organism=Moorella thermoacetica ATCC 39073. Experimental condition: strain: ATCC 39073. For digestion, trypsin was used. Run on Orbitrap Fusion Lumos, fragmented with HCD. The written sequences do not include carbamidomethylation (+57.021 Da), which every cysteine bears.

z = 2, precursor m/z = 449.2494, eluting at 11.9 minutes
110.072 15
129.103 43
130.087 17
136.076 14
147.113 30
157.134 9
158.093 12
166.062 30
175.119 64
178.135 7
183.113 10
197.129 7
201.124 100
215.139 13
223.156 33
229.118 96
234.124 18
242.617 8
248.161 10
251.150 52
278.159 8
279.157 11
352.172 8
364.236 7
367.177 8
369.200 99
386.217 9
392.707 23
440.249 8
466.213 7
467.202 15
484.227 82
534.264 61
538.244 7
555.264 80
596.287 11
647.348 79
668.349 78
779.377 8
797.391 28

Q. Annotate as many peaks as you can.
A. imm H 110.07 | y1-17 158.09 | y1 175.12 | a2 223.16 | b2 251.15 | b3 364.24 | y7^2 392.71 | precursor-18^2 440.25 | y5 534.26 | y6 647.35

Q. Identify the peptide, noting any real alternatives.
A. IHISTGNR [98%]

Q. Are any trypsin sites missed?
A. Missed sites: 0.

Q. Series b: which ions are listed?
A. b2 and b3.

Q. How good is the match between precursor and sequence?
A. Referenced to the computed m/z of 449.2487, the error is +1.6 ppm.